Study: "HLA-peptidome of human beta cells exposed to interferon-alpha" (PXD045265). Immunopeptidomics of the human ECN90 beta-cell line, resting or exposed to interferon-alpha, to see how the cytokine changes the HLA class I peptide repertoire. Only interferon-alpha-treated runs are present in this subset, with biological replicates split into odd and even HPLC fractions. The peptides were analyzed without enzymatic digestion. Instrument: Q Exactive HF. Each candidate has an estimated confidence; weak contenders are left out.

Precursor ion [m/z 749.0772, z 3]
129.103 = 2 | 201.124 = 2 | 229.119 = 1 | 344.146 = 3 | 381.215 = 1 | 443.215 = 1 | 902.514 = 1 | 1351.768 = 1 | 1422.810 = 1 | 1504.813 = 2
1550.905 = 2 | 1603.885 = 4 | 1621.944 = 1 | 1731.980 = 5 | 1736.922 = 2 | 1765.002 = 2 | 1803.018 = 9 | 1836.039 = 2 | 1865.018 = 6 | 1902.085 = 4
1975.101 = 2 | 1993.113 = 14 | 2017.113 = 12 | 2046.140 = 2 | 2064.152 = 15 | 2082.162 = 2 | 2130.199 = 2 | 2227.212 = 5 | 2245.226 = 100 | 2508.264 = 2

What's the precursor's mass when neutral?
Neutral mass = 3 × (m/z − 1.00728) = 2244.210 Da.

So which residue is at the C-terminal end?
Tyrosine, i.e. Y.

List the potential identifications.
DIDVAKVNTLIRPDGEKKAY
Certainty: almost certain

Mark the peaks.
2245.226,precursor
2064.152,b19
1993.113,b18
2017.113,y18
1803.018,y16
1865.018,b17
1731.980,y15
1902.085,y17
1603.885,y14
344.146,b3
201.124,a2
2130.199,y19
2046.140,b19-H2O
1736.922,b16
1504.813,y13
1975.101,b18-H2O
229.119,b2
381.215,y3
443.215,b4

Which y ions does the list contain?
y3, y13, y14, y15, y16, y17, y18 and y19.

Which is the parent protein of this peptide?
Large ribosomal subunit protein uL23 (RPL23A, P62750), residues 118 to 137.